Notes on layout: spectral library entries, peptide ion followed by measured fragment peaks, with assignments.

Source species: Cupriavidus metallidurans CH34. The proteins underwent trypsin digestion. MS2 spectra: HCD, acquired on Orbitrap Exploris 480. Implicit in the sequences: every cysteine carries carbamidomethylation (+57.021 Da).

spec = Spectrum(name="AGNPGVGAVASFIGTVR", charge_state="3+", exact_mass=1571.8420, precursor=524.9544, productMz=[432.256,545.342,779.443,175.118,850.485,624.310,692.407,1077.611,607.286,155.081,207.113,243.109,481.278,382.210,723.382,414.248,949.549,706.359,240.135,375.233,479.226,274.189,434.200,288.135,528.319,228.135,257.162,354.214,595.332,311.170,233.166,508.240,415.231,746.208,242.151,172.072,358.208,150.313,552.309,235.109,159.301,169.135], I=[100,59,41,36,32,28,20,17,17,15,15,12,12,12,12,12,11,10,10,9,9,9,8,8,8,7,7,7,7,7,7,7,7,7,7,6,6,6,6,6,6,6], ann=["y4","y5","y7","y1","y8","b8","y6","y11","b8-NH3","int PG","int SF-CO","b3","int PGVGAV","int PGVGA","b9","y4-H2O","y9","b9-NH3","","y3","b6-NH3","y2","","","y5-NH3","int VGA","y2-NH3","","","int PGVG","","","y4-NH3","","int AVA","int GN","y3-NH3","","","int SF","",""])
Assignment confidence: 99%

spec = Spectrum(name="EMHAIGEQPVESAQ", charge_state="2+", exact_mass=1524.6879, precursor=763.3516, productMz=[896.393,873.450,469.187,368.157,297.120,768.335,218.114,582.273,240.134,602.347,1058.536,169.134,169.097,398.148,175.119,326.170,1129.560,1216.587,497.222,636.314,1050.511,340.164,266.242,380.138,639.298,879.393,197.128], I=[100,85,65,58,56,53,42,40,36,33,29,28,26,26,22,22,21,21,21,21,21,20,19,18,18,18,16], ann=["b8","","b4","","","b7","y2","b5","","","","int PV-CO","","b3","","int PVE","","","b9(2+)","","","","","b3-H2O","b6","","int PV"])
Assignment confidence: 99%